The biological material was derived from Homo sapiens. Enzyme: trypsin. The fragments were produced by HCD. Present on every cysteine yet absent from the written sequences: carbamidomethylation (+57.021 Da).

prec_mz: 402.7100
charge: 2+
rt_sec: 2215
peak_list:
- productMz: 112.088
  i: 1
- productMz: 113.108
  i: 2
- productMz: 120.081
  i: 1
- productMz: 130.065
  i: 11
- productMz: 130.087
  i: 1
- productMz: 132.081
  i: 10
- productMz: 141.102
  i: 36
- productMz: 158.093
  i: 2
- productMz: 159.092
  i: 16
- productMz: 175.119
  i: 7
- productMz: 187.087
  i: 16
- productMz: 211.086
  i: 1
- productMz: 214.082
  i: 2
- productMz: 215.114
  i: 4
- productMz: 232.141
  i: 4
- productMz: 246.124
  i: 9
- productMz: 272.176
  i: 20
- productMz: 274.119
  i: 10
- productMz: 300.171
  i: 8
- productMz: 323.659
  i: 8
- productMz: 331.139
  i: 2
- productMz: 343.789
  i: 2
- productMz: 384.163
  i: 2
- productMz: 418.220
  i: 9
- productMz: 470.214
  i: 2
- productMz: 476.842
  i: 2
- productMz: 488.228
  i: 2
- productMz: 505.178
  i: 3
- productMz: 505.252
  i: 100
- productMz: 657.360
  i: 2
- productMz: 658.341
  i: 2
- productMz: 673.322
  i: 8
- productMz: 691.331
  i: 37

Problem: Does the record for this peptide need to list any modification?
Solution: Modifications to report: none.

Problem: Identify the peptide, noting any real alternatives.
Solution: LWSWGR
Conf.: confident

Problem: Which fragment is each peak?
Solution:
y1+ 175.119
y2+ 232.141
y3+ 418.220
y4+ 505.252
y5+ 691.331
b2+ 300.171
y1-NH3+ 158.093
y2-NH3+ 215.114
y4-NH3+ 488.228
y5-H2O+ 673.322
a2+ 272.176
internal-WS-CO 246.124
internal-WS 274.119
internal-SWG 331.139
imm. R-NH3 112.088
imm. W 159.092

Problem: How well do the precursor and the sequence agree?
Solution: Computed m/z 402.7112, giving -3.0 ppm error.

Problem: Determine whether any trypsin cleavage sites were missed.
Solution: None present.

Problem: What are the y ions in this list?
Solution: y1, y2, y3, y4 and y5.

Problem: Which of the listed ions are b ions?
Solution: b2.